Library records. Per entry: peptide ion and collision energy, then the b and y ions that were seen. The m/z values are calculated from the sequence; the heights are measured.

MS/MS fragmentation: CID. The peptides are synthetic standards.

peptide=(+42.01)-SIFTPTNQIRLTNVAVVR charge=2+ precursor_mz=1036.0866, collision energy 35
<pre>
m/z = 373.26 rel_int = 9 label = y3
m/z = 390.20 rel_int = 27 label = b3
m/z = 444.29 rel_int = 17 label = y4
m/z = 491.25 rel_int = 22 label = b4
m/z = 514.32 rel_int = 7 label = y9++
m/z = 543.36 rel_int = 16 label = y5
m/z = 570.86 rel_int = 9 label = y10++
m/z = 600.82 rel_int = 12 label = b10++
m/z = 634.89 rel_int = 34 label = y11++
m/z = 657.40 rel_int = 27 label = y6
m/z = 689.35 rel_int = 7 label = b6
m/z = 691.91 rel_int = 24 label = y12++
m/z = 707.89 rel_int = 8 label = b12++
m/z = 742.44 rel_int = 12 label = y13++
m/z = 758.45 rel_int = 41 label = y7
m/z = 764.91 rel_int = 4 label = b13++
m/z = 790.97 rel_int = 64 label = y14++
m/z = 803.39 rel_int = 8 label = b7
m/z = 814.44 rel_int = 10 label = b14++
m/z = 841.49 rel_int = 23 label = y15++
m/z = 849.96 rel_int = 4 label = b15++
m/z = 871.54 rel_int = 81 label = y8
m/z = 899.50 rel_int = 6 label = b16++
m/z = 915.02 rel_int = 19 label = y16++
m/z = 931.45 rel_int = 9 label = b8
m/z = 971.57 rel_int = 50 label = y17++
m/z = 1027.64 rel_int = 100 label = y9
m/z = 1044.54 rel_int = 6 label = b9
m/z = 1140.72 rel_int = 6 label = y10
m/z = 1200.64 rel_int = 23 label = b10
m/z = 1268.78 rel_int = 2 label = y11
m/z = 1313.72 rel_int = 15 label = b11
m/z = 1382.82 rel_int = 3 label = y12
m/z = 1414.77 rel_int = 14 label = b12
m/z = 1483.87 rel_int = 3 label = y13
m/z = 1528.81 rel_int = 7 label = b13
m/z = 1580.92 rel_int = 9 label = y14
m/z = 1627.88 rel_int = 13 label = b14
m/z = 1681.97 rel_int = 4 label = y15
m/z = 1698.92 rel_int = 10 label = b15
m/z = 1797.99 rel_int = 16 label = b16
m/z = 1897.05 rel_int = 33 label = b17
</pre>

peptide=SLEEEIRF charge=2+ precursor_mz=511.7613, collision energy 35
<pre>
m/z = 166.09 rel_int = 15 label = y1
m/z = 201.12 rel_int = 38 label = b2
m/z = 322.19 rel_int = 51 label = y2
m/z = 330.17 rel_int = 15 label = b3
m/z = 411.70 rel_int = 26 label = y6++
m/z = 429.22 rel_int = 58 label = b7++
m/z = 435.27 rel_int = 24 label = y3
m/z = 459.21 rel_int = 11 label = b4
m/z = 468.25 rel_int = 6 label = y7++
m/z = 564.31 rel_int = 25 label = y4
m/z = 588.25 rel_int = 12 label = b5
m/z = 693.36 rel_int = 49 label = y5
m/z = 701.34 rel_int = 15 label = b6
m/z = 822.40 rel_int = 100 label = y6
m/z = 857.44 rel_int = 47 label = b7
</pre>

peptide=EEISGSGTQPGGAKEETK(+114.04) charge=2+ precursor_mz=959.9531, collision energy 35
<pre>
m/z = 362.20 rel_int = 5 label = y2
m/z = 372.18 rel_int = 2 label = b3
m/z = 491.25 rel_int = 1 label = y3
m/z = 603.26 rel_int = 1 label = b6
m/z = 620.29 rel_int = 2 label = y4
m/z = 702.34 rel_int = 2 label = y13++
m/z = 730.85 rel_int = 5 label = y14++
m/z = 748.38 rel_int = 7 label = y5
m/z = 761.33 rel_int = 2 label = b8
m/z = 774.37 rel_int = 15 label = y15++
m/z = 819.42 rel_int = 3 label = y6
m/z = 830.91 rel_int = 14 label = y16++
m/z = 876.44 rel_int = 4 label = y7
m/z = 889.39 rel_int = 10 label = b9
m/z = 895.43 rel_int = 2 label = y17++
m/z = 933.46 rel_int = 7 label = y8
m/z = 1030.52 rel_int = 100 label = y9
m/z = 1158.57 rel_int = 3 label = y10
m/z = 1171.52 rel_int = 1 label = b13
m/z = 1259.62 rel_int = 3 label = y11
m/z = 1299.62 rel_int = 2 label = b14
m/z = 1316.64 rel_int = 8 label = y12
m/z = 1403.68 rel_int = 3 label = y13
m/z = 1428.66 rel_int = 3 label = b15
m/z = 1460.70 rel_int = 5 label = y14
m/z = 1547.73 rel_int = 3 label = y15
m/z = 1557.70 rel_int = 6 label = b16
m/z = 1658.75 rel_int = 6 label = b17
</pre>

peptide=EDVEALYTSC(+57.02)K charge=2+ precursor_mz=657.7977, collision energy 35
<pre>
m/z = 245.08 rel_int = 6 label = b2
m/z = 307.14 rel_int = 17 label = y2
m/z = 344.15 rel_int = 7 label = b3
m/z = 394.18 rel_int = 54 label = y3
m/z = 473.19 rel_int = 10 label = b4
m/z = 486.23 rel_int = 3 label = y8++
m/z = 495.22 rel_int = 100 label = y4
m/z = 535.76 rel_int = 8 label = y9++
m/z = 544.22 rel_int = 17 label = b5
m/z = 593.28 rel_int = 2 label = y10++
m/z = 771.37 rel_int = 77 label = y6
m/z = 820.37 rel_int = 26 label = b7
m/z = 842.41 rel_int = 74 label = y7
m/z = 921.42 rel_int = 16 label = b8
m/z = 971.45 rel_int = 43 label = y8
m/z = 1008.45 rel_int = 2 label = b9
m/z = 1070.52 rel_int = 14 label = y9
m/z = 1168.48 rel_int = 2 label = b10
</pre>

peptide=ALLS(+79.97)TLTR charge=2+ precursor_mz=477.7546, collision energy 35
<pre>
m/z = 175.12 rel_int = 24 label = y1
m/z = 185.13 rel_int = 47 label = b2
m/z = 245.65 rel_int = 4 label = y4++
m/z = 276.17 rel_int = 43 label = y2
m/z = 298.21 rel_int = 15 label = b3
m/z = 329.15 rel_int = 5 label = y5++
m/z = 385.69 rel_int = 96 label = y6++
m/z = 389.25 rel_int = 36 label = y3
m/z = 442.24 rel_int = 27 label = y7++
m/z = 465.21 rel_int = 17 label = b4
m/z = 490.30 rel_int = 12 label = y4
m/z = 566.26 rel_int = 4 label = b5
m/z = 657.30 rel_int = 57 label = y5
m/z = 679.34 rel_int = 14 label = b6
m/z = 770.38 rel_int = 100 label = y6
m/z = 780.39 rel_int = 4 label = b7
</pre>

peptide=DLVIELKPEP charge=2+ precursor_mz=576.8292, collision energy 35
<pre>
m/z = 229.12 rel_int = 29 label = b2
m/z = 328.19 rel_int = 48 label = b3
m/z = 342.17 rel_int = 21 label = y3
m/z = 413.24 rel_int = 5 label = y7++
m/z = 441.27 rel_int = 23 label = b4
m/z = 462.77 rel_int = 19 label = y8++
m/z = 470.26 rel_int = 44 label = y4
m/z = 519.30 rel_int = 3 label = b9++
m/z = 583.34 rel_int = 25 label = y5
m/z = 683.40 rel_int = 50 label = b6
m/z = 712.39 rel_int = 58 label = y6
m/z = 811.49 rel_int = 18 label = b7
m/z = 825.47 rel_int = 100 label = y7
m/z = 924.54 rel_int = 18 label = y8
m/z = 1037.59 rel_int = 39 label = b9
</pre>

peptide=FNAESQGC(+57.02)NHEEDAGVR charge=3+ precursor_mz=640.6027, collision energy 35
<pre>
m/z = 262.12 rel_int = 14 label = b2
m/z = 333.16 rel_int = 5 label = b3
m/z = 402.25 rel_int = 7 label = y4
m/z = 456.71 rel_int = 2 label = y8++
m/z = 462.20 rel_int = 5 label = b4
m/z = 513.73 rel_int = 4 label = y9++
m/z = 517.27 rel_int = 2 label = y5
m/z = 549.23 rel_int = 1 label = b5
m/z = 593.75 rel_int = 4 label = y10++
m/z = 622.26 rel_int = 29 label = y11++
m/z = 677.29 rel_int = 8 label = b6
m/z = 686.29 rel_int = 8 label = y12++
m/z = 729.80 rel_int = 70 label = y13++
m/z = 759.78 rel_int = 3 label = b13++
m/z = 794.33 rel_int = 40 label = y14++
m/z = 795.30 rel_int = 13 label = b14++
m/z = 829.84 rel_int = 100 label = y15++
m/z = 886.87 rel_int = 10 label = y16++
</pre>

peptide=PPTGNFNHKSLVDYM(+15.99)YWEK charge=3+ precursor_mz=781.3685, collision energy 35
<pre>
m/z = 276.16 rel_int = 4 label = y2
m/z = 433.20 rel_int = 9 label = b8++
m/z = 462.23 rel_int = 9 label = y3
m/z = 467.22 rel_int = 3 label = b5
m/z = 497.25 rel_int = 100 label = b9++
m/z = 525.72 rel_int = 1 label = y7++
m/z = 540.76 rel_int = 21 label = b10++
m/z = 575.25 rel_int = 4 label = y8++
m/z = 597.31 rel_int = 37 label = b11++
m/z = 614.29 rel_int = 4 label = b6
m/z = 625.30 rel_int = 11 label = y4
m/z = 631.79 rel_int = 4 label = y9++
m/z = 646.84 rel_int = 76 label = b12++
m/z = 675.31 rel_int = 1 label = y10++
m/z = 704.35 rel_int = 47 label = b13++
m/z = 728.34 rel_int = 21 label = b7
m/z = 739.36 rel_int = 29 label = y11++
m/z = 772.33 rel_int = 36 label = y5
m/z = 807.88 rel_int = 3 label = y12++
m/z = 859.40 rel_int = 11 label = b15++
m/z = 865.40 rel_int = 31 label = b8
m/z = 935.40 rel_int = 37 label = y6
m/z = 938.44 rel_int = 3 label = y14++
m/z = 940.94 rel_int = 16 label = b16++
m/z = 993.49 rel_int = 6 label = b9
m/z = 995.46 rel_int = 3 label = y15++
m/z = 1023.97 rel_int = 4 label = y16++
m/z = 1033.98 rel_int = 19 label = b17++
m/z = 1050.42 rel_int = 46 label = y7
m/z = 1074.50 rel_int = 14 label = y17++
m/z = 1098.50 rel_int = 23 label = b18++
m/z = 1123.02 rel_int = 24 label = y18++
m/z = 1149.49 rel_int = 29 label = y8
m/z = 1262.58 rel_int = 20 label = y9
m/z = 1292.67 rel_int = 1 label = b12
m/z = 1349.61 rel_int = 44 label = y10
m/z = 1477.70 rel_int = 3 label = y11
</pre>

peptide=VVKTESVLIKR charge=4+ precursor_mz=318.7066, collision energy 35
<pre>
m/z = 175.12 rel_int = 2 label = y1
m/z = 199.14 rel_int = 2 label = b2
m/z = 303.21 rel_int = 2 label = y2
m/z = 358.24 rel_int = 33 label = y6++
m/z = 391.58 rel_int = 100 label = y10+++
m/z = 473.29 rel_int = 9 label = y8++
</pre>

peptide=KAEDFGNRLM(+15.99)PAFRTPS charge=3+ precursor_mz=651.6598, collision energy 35
<pre>
m/z = 200.14 rel_int = 1 label = b2
m/z = 329.18 rel_int = 2 label = b3
m/z = 388.21 rel_int = 6 label = y7++
m/z = 444.21 rel_int = 13 label = b4
m/z = 460.25 rel_int = 2 label = y4
m/z = 461.73 rel_int = 2 label = y8++
m/z = 516.27 rel_int = 3 label = b9++
m/z = 518.27 rel_int = 1 label = y9++
m/z = 589.78 rel_int = 10 label = b10++
m/z = 591.28 rel_int = 8 label = b5
m/z = 596.32 rel_int = 5 label = y10++
m/z = 607.32 rel_int = 6 label = y5
m/z = 673.83 rel_int = 2 label = b12++
m/z = 678.36 rel_int = 2 label = y6
m/z = 681.85 rel_int = 21 label = y12++
m/z = 747.36 rel_int = 3 label = b13++
m/z = 755.39 rel_int = 65 label = y13++
m/z = 762.34 rel_int = 14 label = b7
m/z = 775.41 rel_int = 26 label = y7
m/z = 812.90 rel_int = 33 label = y14++
m/z = 825.41 rel_int = 5 label = b14++
m/z = 875.94 rel_int = 3 label = b15++
m/z = 877.42 rel_int = 53 label = y15++
m/z = 912.94 rel_int = 100 label = y16++
m/z = 918.44 rel_int = 6 label = b8
m/z = 922.45 rel_int = 2 label = y8
m/z = 924.46 rel_int = 3 label = b16++
m/z = 1035.53 rel_int = 1 label = y9
</pre>